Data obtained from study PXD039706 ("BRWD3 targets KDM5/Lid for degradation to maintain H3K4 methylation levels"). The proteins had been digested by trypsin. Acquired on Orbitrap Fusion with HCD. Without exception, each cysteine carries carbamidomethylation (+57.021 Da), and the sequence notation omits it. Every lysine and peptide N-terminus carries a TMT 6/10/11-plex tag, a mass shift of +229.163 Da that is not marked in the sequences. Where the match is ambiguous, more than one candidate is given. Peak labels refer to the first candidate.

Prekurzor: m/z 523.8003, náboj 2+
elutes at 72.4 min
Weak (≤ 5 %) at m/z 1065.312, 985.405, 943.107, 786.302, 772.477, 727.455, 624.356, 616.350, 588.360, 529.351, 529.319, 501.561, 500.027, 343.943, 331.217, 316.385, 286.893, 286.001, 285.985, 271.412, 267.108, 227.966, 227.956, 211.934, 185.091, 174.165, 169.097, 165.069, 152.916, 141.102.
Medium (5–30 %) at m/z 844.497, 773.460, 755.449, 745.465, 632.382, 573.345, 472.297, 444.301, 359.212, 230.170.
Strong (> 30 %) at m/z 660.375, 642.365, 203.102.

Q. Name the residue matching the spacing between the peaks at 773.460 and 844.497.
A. Gap of 71.037 observed, consistent with residue mass 71.037 for alanine (A).

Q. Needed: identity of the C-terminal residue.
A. Serine, S.

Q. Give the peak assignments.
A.
- y2 +PS, 203.102
- b1 +E, 359.212
- b2 +I, 472.297
- b3 +T, 573.345
- b4 +S, 660.375
- b5 +L, 773.460
- b6 +A, 844.497
- y2-H2O, 185.091
- b4-H2O, 642.365
- b5-H2O, 755.449
- a1, 331.217
- a2, 444.301
- a4, 632.382
- a5, 745.465
- internal AP-CO, 141.102
- internal AP, 169.097
- tag ion, 230.170

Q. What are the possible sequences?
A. EITSLAPS
How sure: high, 99%
Competing matches: none in contention

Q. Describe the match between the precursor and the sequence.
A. We calculate m/z 523.8002, so the error is +0.2 ppm.

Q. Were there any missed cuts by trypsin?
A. None.

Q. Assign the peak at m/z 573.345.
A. That's b3 at m/z 573.345, in other words the first 3 residues (EIT), charge 1+.